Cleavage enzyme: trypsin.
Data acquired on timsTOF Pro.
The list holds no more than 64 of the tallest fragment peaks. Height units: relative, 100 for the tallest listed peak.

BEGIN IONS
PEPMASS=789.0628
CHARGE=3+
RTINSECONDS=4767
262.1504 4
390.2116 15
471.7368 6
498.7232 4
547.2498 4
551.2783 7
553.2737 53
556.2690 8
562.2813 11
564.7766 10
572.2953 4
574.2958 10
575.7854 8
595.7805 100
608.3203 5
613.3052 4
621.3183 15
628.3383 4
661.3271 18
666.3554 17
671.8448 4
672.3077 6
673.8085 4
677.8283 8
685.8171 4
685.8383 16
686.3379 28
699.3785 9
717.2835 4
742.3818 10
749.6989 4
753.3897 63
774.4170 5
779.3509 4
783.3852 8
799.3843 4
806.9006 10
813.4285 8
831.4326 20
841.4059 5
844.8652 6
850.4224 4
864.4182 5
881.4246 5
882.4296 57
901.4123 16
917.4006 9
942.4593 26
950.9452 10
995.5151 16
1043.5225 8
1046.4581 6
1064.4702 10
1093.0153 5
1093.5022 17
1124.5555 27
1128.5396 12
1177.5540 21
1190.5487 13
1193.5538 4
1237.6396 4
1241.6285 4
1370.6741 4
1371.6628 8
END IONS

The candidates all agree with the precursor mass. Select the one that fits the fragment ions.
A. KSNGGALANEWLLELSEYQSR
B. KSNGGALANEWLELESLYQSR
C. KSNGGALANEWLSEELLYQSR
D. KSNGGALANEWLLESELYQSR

Option B. b and y ions matched in the spectrum: 16 for A, 23 for B, 16 for C and 18 for D.

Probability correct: 0.99
Explained peaks: y2 262.15, y3 390.21, b10++ 471.74, y4 553.27, b11-NH3++ 556.27, b11++ 564.78, b12++ 621.32, b7 628.34, y5 666.36, b13++ 685.84, b8 699.38, b14++ 742.38, y6 753.39, precursor-NH3+++ 783.39, b15++ 806.90, b9 813.43, b16-H2O++ 841.41, b16++ 850.42, y7-H2O 864.42, y7 882.43, b10 942.46, y8 995.52, b19-H2O++ 1043.52, y9 1124.56, b11 1128.54, y10 1237.64, b12 1241.63, b13 1370.67
Further peaks fit a co-eluting peptide: FESEHSISFIPPDGEFELMR [z=3] - b6 717.28, y7 881.42, b8 917.40, b9 1064.47, y9 1093.50, b10 1177.55, y10 1190.55, b12 1371.66